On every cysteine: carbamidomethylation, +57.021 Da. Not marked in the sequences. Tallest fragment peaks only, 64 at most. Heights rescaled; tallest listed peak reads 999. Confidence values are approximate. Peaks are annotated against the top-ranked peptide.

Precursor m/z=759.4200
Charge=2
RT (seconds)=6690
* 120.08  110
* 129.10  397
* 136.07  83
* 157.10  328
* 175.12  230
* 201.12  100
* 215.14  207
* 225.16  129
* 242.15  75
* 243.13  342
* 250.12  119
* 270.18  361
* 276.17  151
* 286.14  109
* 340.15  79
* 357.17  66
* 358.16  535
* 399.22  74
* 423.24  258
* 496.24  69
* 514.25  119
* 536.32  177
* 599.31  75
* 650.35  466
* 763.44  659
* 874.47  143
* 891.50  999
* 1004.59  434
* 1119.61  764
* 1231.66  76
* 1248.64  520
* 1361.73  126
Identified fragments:
  175.12 y1 +R
  276.17 y2 +T
  423.24 y3 +F
  536.32 y4 +L
  650.35 y5 +N
  763.44 y6 +L
  891.50 y7 +Q
  1004.59 y8 +I
  1119.61 y9 +D
  1248.64 y10 +E
  1361.73 y11 +L
  157.10 b2 +GV
  270.18 b3 +L
  399.22 b4 +E
  514.25 b5 +D
  874.47 y7-NH3
  496.24 b5-H2O
  129.10 a2
  215.14 internal-LE-CO
  242.15 internal-IQ
  243.13 internal-LE
  340.15 internal-LED-H2O
  358.16 internal-LED
  120.08 F immonium
Assignment: GVLEDIQLNLFTR
Certainty: 99%
Formula: C68H112N18O21
Calculated monoisotopic mass: 1516.8249 Da
Mass error: +0.3 ppm
Bonds covered: 11 of 12
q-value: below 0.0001
Observed mass: 1516.825 Da

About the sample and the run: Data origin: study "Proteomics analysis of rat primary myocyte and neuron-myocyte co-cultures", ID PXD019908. In terms of species, the sample is from Rattus norvegicus. The enzyme used for digestion was trypsin. Mass spectrometer: Q Exactive.